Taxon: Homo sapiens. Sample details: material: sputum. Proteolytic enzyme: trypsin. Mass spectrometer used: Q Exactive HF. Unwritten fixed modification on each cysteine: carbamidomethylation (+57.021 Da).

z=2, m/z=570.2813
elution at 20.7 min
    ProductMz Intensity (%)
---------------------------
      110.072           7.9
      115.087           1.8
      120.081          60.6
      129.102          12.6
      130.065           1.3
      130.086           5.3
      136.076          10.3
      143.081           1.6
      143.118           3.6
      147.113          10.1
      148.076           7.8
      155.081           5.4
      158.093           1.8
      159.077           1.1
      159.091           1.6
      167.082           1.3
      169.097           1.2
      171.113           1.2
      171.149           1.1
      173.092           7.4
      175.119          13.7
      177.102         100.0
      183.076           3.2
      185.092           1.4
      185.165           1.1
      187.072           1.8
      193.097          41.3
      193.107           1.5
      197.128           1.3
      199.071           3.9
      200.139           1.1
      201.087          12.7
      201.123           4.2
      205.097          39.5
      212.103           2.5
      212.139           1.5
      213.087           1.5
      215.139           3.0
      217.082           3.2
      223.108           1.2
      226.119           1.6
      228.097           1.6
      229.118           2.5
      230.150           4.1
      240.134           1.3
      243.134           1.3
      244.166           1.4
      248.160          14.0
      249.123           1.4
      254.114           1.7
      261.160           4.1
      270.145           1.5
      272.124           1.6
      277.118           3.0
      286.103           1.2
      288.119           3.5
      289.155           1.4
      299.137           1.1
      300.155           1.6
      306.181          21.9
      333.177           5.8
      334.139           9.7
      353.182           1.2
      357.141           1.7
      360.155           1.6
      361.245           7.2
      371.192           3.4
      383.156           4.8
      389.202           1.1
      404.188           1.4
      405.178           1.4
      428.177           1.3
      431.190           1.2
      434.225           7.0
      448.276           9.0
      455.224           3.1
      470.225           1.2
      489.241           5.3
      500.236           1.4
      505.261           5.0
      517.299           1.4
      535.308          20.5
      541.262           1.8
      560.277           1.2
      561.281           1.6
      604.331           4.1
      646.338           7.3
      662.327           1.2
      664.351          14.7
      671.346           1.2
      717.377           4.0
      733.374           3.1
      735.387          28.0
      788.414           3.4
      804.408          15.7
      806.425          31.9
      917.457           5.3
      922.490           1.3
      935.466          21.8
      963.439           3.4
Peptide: GFEAAESSLTK (secure)
Mods: none; Calculated mass: 1138.5506 Da; Precursor error: -2.3 ppm; Bond coverage: 9 of 10; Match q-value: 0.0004; Species: Homo sapiens; Measured neutral mass: 1138.548 Da; Termini: one end was not made by the enzyme; Stretches of unproven order: G1-F2
Fragment matches: 115.087 int. AA-CO, 120.081 F immonium, 129.102 y1-H2O+, 130.086 y1-NH3+, 143.081 int. AA, 147.113 y1+, 173.092 int. EA-CO, 177.102 a2+, 183.076 int. EA-H2O, 197.128 int. LT-H2O, 199.071 int. ES-H2O, 201.087 int. EA, 201.123 int. SL, 205.097 b2+, 215.139 int. LT, 217.082 int. ES, 230.150 y2-H2O+, 248.160 y2+, 249.123 int. FE-CO, 254.114 int. EAA-H2O, 272.124 int. EAA, 277.118 int. FE, 288.119 int. AES, 334.139 b3+, 361.245 y3+, 389.202 int. SSLT, 405.178 b4+, 448.276 y4+, 517.299 y5-H2O+, 535.308 y5+, 561.281 precursor-H2O++, 646.338 y6-H2O+, 664.351 y6+, 717.377 y7-H2O+, 735.387 y7+, 788.414 y8-H2O+, 806.425 y8+, 917.457 y9-H2O+, 935.466 y9+